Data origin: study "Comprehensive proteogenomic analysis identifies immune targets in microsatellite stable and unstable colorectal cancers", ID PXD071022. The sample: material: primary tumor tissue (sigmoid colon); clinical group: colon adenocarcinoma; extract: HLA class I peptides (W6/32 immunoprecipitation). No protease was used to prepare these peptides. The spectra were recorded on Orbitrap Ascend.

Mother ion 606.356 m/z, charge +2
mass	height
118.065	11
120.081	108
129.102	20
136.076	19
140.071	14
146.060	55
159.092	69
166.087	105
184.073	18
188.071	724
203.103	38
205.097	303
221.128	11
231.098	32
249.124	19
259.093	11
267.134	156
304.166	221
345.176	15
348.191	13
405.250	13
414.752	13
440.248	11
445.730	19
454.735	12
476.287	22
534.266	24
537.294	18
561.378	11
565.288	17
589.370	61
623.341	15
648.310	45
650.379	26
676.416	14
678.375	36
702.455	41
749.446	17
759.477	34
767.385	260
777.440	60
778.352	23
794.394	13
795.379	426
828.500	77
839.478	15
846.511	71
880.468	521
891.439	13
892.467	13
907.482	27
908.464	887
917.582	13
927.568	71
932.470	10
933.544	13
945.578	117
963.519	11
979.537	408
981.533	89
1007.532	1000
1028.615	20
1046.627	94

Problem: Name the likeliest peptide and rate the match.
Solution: KYLAILGSVTF (0.99)

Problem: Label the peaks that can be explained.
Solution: 120.081 is F immonium, 136.076 is Y immonium, 166.087 is y1, 249.124 is y2-H2O, 267.134 is y2, 348.191 is y3-H2O, 405.250 is b3, 414.752 is b8-H2O 2+, 476.287 is b4, 561.378 is a5, 589.370 is b5, 623.341 is y6, 702.455 is b6, 759.477 is b7, 828.500 is b8-H2O, 846.511 is b8, 917.582 is a9, 927.568 is b9-H2O, 945.578 is b9, 1028.615 is b10-H2O, 1046.627 is b10
Probably mixed in: TEFRNFIVW (2+, m/z 606.32): 205.097 is y1, 231.098 is b2, 304.166 is y2, 534.266 is b4, 648.310 is b5, 795.379 is b6, 908.464 is b7, 981.533 is y7, 1007.532 is b8